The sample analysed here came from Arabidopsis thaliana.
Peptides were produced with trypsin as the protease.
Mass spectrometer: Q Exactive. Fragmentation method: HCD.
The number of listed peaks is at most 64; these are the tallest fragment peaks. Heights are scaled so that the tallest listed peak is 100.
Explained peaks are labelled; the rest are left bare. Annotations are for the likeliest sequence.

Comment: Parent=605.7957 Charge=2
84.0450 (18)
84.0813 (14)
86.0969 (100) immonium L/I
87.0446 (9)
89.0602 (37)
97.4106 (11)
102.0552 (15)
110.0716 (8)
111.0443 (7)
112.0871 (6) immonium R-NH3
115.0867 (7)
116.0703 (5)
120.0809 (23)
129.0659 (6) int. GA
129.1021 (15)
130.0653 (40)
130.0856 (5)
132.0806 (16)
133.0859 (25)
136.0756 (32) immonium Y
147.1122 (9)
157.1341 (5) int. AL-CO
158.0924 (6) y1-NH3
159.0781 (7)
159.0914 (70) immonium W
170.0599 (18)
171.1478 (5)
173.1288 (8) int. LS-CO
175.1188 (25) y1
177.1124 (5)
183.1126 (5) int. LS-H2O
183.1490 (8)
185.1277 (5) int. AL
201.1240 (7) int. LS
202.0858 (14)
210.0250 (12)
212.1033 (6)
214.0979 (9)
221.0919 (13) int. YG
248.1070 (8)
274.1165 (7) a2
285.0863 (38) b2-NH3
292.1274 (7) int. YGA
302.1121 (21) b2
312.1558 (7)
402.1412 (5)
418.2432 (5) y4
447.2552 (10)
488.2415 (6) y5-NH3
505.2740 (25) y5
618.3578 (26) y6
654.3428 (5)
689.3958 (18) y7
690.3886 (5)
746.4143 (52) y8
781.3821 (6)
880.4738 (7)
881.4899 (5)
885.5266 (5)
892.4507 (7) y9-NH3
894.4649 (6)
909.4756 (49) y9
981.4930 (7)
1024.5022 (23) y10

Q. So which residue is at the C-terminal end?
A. R (arginine).

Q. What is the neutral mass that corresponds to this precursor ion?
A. That works out to 1209.577 Da: (m/z − 1.00728) × 2.

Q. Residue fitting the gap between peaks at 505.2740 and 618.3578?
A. The match is leucine or isoleucine (L/I): gap 113.0838, residue mass 113.0841.

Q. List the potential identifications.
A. WN(deam)YGALSSGVR
ID confidence: firm, 99%
Not ruled out: none close

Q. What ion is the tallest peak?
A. The m/z 86.0969 peak is immonium L/I, meaning the immonium ion of leucine or isoleucine.

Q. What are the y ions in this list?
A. y1, y4, y5, y6, y7, y8, y9 and y10.